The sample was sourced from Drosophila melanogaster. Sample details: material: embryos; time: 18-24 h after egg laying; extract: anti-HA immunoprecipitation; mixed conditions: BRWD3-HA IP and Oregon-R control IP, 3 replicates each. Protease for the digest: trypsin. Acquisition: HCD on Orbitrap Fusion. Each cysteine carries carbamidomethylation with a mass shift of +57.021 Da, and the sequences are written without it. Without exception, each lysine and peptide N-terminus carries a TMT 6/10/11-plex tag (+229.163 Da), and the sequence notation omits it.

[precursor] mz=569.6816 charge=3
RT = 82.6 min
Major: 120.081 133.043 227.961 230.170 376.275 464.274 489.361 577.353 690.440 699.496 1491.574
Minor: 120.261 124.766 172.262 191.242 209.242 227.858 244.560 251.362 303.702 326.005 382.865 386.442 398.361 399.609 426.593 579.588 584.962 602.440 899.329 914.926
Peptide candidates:
1. SFIIACSPLLK (confident)
Mods: only the fixed ones
Molecular formula: C74[13C]8H137N15[15N]2O19S
Mass error: +1.4 ppm
Protein: Lethal (3) 80Fj, isoform A (l(3)80Fj, Q7PLL6)
Peak labels: y1 = 376.275; y2 = 489.361; y3 = 602.440; y4 = 699.496; b2 = 464.274; b3 = 577.353; b4 = 690.440; imm F = 120.081; imm C(cam) = 133.043; intact tag = 230.170